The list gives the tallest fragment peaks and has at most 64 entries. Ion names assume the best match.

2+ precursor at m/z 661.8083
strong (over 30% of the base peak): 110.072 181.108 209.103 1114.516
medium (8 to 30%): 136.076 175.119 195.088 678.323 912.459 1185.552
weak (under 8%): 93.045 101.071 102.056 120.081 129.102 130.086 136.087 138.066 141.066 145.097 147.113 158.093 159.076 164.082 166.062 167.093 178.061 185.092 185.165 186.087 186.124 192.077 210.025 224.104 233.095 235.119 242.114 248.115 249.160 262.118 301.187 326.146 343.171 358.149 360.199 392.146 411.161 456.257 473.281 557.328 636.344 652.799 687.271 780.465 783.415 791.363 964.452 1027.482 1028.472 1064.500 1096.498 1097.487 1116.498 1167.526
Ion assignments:
175.119,y1
360.199,y3
473.281,y4
636.344,y5
783.415,y6
912.459,y7
1027.482,y8
1114.516,y9
1185.552,y10
209.103,b2
411.161,b4
687.271,b6
158.093,y1-NH3
343.171,y3-NH3
456.257,y4-NH3
1096.498,y9-H2O
1097.487,y9-NH3
181.108,a2
652.799,precursor-H2O^2
141.066,int. AS-H2O
159.076,int. AS
186.087,int. GQ
392.146,int. DEF
101.071,immonium Q
102.056,immonium E
110.072,immonium H
120.081,immonium F
136.076,immonium Y
Putative peptide: HASDEFYLGQR
Conf.: confident
Alternatives: none found
Monoisotopic mass: 1321.6051 Da
Backbone bonds with an ion: 9 of 10
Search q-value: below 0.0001
Order not fixed by the main ion series: G9-Q10

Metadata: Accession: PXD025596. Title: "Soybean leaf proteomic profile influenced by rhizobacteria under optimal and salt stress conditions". Organism: Glycine max. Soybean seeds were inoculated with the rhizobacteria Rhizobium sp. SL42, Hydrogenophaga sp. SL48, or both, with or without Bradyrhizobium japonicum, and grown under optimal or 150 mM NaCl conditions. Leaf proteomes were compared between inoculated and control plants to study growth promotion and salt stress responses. Digestion protease: trypsin. For these measurements the instrument was Q Exactive HF.